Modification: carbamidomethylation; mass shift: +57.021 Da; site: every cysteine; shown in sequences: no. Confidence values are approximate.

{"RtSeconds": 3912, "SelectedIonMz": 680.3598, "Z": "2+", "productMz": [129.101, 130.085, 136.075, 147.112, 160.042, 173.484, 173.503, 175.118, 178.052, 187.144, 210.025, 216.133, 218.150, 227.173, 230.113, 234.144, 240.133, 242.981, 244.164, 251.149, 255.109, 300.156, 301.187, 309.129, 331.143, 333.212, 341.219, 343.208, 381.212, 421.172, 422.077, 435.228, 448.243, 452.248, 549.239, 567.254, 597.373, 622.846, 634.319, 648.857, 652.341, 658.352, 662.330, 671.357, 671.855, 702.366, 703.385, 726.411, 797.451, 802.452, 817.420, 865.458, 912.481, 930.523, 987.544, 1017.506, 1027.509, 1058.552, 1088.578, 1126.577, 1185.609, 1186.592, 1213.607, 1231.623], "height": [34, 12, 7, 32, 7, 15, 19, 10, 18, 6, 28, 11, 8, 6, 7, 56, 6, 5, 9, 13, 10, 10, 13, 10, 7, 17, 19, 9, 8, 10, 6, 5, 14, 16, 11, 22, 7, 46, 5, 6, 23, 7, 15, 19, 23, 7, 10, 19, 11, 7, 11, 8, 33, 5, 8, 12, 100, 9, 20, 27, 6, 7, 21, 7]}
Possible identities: {"DRIVLEADDVSK": "almost certain, 99%"}
Mods: none
Elemental formula: C57H98N16O22
Theoretical neutral mass: 1358.7042 Da
Error: +0.7 ppm
Share of listed intensity explained: 53%
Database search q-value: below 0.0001
From protein: SLAM family member 5 (Cd84, Q18PI6)
Position in protein: 250-261
Ion assignments:
  147.112 y1
  234.144 y2
  333.212 y3
  448.243 y4
  1088.578 y10
  622.846 y11²⁺
  597.373 b5
  726.411 b6
  797.451 b7
  912.481 b8
  1027.509 b9
  1126.577 b10
  1213.607 b11
  129.101 y1-H2O
  130.085 y1-NH3
  216.133 y2-H2O
  255.109 b2-NH3
  1185.609 a11
  671.357 prec-H2O²⁺
  671.855 prec-NH3²⁺

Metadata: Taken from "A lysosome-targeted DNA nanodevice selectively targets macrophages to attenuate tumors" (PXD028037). The sample under study is from Mus musculus. Proteolysis: trypsin. The fragmentation method was HCD, and the measurements were made on Orbitrap Fusion Lumos.